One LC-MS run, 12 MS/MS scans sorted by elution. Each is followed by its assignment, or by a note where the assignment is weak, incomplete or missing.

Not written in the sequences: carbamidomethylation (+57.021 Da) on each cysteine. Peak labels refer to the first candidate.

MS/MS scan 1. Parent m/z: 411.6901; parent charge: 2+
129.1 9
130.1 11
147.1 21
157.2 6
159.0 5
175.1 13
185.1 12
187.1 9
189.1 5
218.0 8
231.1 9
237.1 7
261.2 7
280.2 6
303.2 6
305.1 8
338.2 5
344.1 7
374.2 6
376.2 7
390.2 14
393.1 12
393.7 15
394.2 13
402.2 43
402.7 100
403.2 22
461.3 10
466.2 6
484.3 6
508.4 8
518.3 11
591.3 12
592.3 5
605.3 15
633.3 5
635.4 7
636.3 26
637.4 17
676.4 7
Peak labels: 129.1 y1-H2O | 130.1 y1-NH3 | 147.1 y1 | 187.1 y2-NH3 | 218.0 b2 | 231.1 y5++ | 261.2 y3 | 303.2 y7++ | 305.1 b3 | 344.1 b4-H2O | 374.2 y4 | 402.7 p-H2O++ | 461.3 y5 | 518.3 y6 | 605.3 y7 | 676.4 b8
What it could be:
- CGSGSLGGK (highly likely)

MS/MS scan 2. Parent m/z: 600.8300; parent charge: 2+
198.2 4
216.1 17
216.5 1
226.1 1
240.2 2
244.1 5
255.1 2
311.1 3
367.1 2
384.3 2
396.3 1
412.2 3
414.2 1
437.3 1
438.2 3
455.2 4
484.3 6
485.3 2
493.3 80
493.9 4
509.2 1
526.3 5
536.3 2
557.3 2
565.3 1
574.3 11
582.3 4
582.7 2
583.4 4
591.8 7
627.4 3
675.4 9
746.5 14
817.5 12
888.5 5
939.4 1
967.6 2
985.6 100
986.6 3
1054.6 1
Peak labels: nothing assigned
What it could be: no confident match

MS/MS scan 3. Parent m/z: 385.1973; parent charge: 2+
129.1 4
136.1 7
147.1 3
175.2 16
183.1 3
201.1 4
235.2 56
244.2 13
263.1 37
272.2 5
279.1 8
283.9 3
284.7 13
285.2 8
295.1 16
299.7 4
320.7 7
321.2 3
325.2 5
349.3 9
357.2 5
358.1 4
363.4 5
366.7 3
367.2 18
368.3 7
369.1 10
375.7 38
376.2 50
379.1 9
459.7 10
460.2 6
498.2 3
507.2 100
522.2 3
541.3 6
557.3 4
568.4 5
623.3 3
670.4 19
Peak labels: nothing assigned
What it could be: unidentified

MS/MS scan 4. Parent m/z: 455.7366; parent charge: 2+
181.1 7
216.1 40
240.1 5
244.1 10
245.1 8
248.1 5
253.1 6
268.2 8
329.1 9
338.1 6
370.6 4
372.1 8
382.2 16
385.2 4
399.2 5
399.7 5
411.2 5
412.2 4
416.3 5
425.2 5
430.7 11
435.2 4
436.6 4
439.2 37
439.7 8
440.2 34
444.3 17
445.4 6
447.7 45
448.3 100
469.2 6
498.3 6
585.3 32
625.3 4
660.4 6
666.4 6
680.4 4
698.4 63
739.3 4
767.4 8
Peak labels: nothing assigned
What it could be: no peptide assigned

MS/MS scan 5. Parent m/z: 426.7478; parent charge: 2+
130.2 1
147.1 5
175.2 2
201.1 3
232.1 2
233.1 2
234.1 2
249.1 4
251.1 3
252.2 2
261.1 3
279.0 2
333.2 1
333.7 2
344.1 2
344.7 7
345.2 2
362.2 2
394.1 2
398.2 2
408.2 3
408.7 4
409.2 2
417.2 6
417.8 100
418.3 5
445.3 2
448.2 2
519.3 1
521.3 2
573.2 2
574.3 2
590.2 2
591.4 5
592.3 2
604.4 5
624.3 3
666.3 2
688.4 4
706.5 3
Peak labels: nothing assigned
What it could be: no confident match

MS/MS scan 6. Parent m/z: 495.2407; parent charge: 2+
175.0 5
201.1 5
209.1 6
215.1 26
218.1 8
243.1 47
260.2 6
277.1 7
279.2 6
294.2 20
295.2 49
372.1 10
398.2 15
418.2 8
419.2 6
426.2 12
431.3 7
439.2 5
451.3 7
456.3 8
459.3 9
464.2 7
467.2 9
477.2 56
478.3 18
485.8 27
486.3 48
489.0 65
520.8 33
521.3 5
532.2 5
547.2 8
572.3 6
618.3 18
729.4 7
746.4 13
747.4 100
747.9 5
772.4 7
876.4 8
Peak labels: 201.1 y2-NH3 | 215.1 a2 | 218.1 y2 | 243.1 b2 | 372.1 b3 | 418.2 y4 | 486.3 p-H2O++ | 547.2 y5 | 572.3 b5 | 618.3 y6 | 729.4 y7-H2O | 747.4 y7 | 772.4 b7 | 876.4 y8
What it could be:
- IEEAEAEAK (highly likely)

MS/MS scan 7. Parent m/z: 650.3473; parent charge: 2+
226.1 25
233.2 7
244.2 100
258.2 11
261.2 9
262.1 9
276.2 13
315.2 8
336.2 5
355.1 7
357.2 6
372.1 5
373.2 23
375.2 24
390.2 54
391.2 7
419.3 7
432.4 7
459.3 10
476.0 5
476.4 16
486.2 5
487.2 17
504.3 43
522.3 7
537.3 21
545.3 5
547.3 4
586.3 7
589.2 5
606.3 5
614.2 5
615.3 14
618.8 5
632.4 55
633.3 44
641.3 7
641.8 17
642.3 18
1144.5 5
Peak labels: nothing assigned
What it could be: unknown

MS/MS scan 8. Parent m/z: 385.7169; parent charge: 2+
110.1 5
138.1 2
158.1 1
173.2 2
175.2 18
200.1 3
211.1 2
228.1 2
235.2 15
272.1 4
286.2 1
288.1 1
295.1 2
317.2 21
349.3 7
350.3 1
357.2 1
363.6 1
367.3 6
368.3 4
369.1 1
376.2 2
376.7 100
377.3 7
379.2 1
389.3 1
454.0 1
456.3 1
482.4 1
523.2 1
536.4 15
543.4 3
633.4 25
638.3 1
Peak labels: nothing assigned
What it could be: unidentified

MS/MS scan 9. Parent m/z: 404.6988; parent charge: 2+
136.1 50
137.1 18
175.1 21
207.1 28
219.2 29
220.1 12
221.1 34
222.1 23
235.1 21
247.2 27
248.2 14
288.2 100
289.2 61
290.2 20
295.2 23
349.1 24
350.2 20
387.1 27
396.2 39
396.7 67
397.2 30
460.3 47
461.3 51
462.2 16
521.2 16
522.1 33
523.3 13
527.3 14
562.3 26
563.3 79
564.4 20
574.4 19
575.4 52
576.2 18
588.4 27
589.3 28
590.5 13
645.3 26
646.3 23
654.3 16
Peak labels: 175.1 y1 | 221.1 b2 | 288.2 y2 | 349.1 b3 | 396.7 p-NH3++ | 460.3 y4 | 521.2 b5 | 588.4 y5 | 645.3 y6
What it could be:
- YGQGDLR (more likely than not)

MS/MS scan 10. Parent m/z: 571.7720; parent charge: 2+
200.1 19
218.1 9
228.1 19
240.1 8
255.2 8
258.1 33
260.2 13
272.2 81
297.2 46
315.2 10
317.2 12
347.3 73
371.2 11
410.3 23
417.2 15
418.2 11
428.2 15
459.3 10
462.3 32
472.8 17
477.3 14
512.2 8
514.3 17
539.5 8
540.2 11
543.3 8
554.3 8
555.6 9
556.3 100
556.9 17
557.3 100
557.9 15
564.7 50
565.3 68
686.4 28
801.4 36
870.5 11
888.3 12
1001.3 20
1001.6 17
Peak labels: nothing assigned
What it could be: no reliable match

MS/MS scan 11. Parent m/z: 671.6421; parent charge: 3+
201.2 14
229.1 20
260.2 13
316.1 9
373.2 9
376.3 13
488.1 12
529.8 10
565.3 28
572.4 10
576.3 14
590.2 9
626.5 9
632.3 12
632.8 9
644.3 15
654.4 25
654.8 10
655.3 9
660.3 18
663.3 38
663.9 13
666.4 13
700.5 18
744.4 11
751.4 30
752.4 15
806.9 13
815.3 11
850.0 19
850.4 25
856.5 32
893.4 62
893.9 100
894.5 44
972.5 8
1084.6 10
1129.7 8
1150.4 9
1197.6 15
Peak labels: nothing assigned
What it could be: no peptide assigned

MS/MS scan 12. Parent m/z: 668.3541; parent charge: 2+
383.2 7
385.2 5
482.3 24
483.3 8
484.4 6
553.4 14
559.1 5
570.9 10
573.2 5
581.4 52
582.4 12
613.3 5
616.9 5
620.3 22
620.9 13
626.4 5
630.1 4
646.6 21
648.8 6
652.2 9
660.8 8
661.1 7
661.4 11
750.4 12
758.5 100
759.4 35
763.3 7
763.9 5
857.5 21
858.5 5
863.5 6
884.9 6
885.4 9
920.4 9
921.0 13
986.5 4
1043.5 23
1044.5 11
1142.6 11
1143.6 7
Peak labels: nothing assigned
What it could be: not identified

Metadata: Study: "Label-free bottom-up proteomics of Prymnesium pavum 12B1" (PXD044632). Sample organism: Prymnesium parvum. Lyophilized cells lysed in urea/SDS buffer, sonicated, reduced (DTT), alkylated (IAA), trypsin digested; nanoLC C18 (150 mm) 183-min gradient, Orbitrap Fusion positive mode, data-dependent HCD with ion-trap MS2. Experimental condition: strain: 12B1; material: lyophilized cell pellet; extract: tryptic peptides (urea/SDS lysate). Cleavage enzyme: trypsin. Recorded with CID fragmentation (instrument: Orbitrap Fusion). Fragment m/z values are accurate only to about 0.5.